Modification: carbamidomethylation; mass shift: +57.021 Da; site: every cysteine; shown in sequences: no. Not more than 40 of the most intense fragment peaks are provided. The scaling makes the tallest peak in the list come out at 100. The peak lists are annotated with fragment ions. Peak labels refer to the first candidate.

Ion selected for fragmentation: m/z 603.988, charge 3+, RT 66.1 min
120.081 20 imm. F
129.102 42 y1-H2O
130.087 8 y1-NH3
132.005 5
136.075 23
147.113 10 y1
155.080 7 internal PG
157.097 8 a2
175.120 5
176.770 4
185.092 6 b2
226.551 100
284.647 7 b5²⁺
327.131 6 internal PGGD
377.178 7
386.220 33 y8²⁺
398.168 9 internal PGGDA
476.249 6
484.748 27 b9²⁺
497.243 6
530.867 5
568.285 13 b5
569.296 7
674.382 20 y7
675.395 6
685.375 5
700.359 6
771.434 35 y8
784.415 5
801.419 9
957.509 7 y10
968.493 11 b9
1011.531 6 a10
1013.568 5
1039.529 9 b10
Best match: PSFVHLTADAPGGDAVKK
How sure: 0.90
Monoisotopic mass: 1808.9421 Da
Intensity explained: 58%
Backbone bonds with an ion: 7 of 17
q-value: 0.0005
Source protein: Malate dehydrogenase (FOMPIDRAFT_1024432, S8FKK1)
Protein positions: 250-267
Measured neutral mass: 1808.942 Da
Peptide ends: one end was not made by the enzyme

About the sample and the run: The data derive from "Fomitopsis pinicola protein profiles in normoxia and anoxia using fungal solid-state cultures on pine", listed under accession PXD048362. Species: Fomitopsis pinicola. Cleavage enzyme: trypsin. Instrument: Orbitrap Exploris 480.